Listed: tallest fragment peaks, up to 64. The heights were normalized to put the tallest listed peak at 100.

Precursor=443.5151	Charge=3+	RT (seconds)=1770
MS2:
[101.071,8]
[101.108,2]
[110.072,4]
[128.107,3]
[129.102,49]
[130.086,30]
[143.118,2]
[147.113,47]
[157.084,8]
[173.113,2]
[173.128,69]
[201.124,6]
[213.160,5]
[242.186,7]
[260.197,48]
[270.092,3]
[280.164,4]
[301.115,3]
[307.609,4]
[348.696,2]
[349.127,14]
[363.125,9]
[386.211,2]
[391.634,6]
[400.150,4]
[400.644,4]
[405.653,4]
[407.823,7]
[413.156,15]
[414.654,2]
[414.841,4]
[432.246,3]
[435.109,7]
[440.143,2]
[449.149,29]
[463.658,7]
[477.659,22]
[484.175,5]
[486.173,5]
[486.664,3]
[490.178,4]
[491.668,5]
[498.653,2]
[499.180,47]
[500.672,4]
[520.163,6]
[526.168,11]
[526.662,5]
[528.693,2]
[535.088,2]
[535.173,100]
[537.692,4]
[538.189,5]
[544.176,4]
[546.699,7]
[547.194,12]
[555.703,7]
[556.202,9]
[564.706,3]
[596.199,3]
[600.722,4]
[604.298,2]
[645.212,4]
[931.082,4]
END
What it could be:
#1 SIQGDGEGDGDLK with a calcium ion in place of two protons (+37.947 Da); the site is not settled - fairly high, 90%
From protein: Beta-soluble NSF attachment protein (Napb, P28663)
Protein positions: 286-298
Species: Mus musculus
Precursor neutral mass: 1327.523 Da
Marked peaks: immonium Q (101.07); immonium K (101.11); y1-H2O (129.10); y1-NH3 (130.09); y1 (147.11); a2 (173.13); b2 (201.12); y2-H2O (242.19); y2 (260.20); y4 (432.25); y9-NH3^2 (463.66); y11-H2O^2 (555.70); y11-NH3^2 (556.20); y11^2 (564.71); b6 (596.20); y6 (604.30)

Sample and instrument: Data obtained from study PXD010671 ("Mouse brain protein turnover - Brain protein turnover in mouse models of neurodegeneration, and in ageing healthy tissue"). Biological source: Mus musculus. Sample conditions: medium: heavy lysine (13C6-lysine) diet. Proteins were cut into peptides with trypsin. Measured on Q Exactive (HCD).